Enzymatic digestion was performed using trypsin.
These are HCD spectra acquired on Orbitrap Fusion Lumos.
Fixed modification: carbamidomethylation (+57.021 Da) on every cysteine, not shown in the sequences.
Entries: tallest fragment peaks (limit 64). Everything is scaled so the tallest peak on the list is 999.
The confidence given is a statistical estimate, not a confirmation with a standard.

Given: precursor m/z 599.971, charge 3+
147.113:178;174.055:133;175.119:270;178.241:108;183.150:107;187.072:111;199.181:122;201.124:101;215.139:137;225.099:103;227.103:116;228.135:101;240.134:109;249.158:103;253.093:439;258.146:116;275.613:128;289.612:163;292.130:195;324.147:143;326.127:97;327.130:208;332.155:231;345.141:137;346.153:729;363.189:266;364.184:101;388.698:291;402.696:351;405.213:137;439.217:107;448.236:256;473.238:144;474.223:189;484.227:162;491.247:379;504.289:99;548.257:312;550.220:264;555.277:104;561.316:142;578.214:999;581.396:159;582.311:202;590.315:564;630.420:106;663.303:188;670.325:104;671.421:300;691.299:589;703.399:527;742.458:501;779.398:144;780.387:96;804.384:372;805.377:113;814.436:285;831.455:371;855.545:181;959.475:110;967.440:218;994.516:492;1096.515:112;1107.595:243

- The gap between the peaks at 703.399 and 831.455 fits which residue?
  gap=128.056; residue=glutamine (Q); residue mass=128.059

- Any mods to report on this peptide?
  No modifications to list.

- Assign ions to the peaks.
  y(1)+	147.113
a(2)+	225.099
int VQ	228.135
b(2)+	253.093
y(2)-H2O+	258.146
b(5)++	289.612
int YQ	292.130
int HMG	326.127
int QSE-H2O	327.130
int QSE	345.141
b(6)++	346.153
y(3)+	363.189
b(7)++	402.696
int LYQ	405.213
y(4)-H2O+	473.238
y(4)-NH3+	474.223
b(8)++	484.227
y(4)+	491.247
b(9)++	548.257
a(5)+	550.220
b(5)+	578.214
y(5)+	590.315
a(6)+	663.303
b(6)+	691.299
y(6)+	703.399
b(7)+	804.384
y(7)-NH3+	814.436
y(7)+	831.455
b(8)+	967.440
y(8)+	994.516

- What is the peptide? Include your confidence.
  DHMGHLLYQLVQSEK
How sure: almost certain
Lower-ranked matches: -

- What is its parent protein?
  Eukaryotic translation initiation factor 4 gamma 3 (Eif4g3, Q80XI3), residues 1269 to 1283.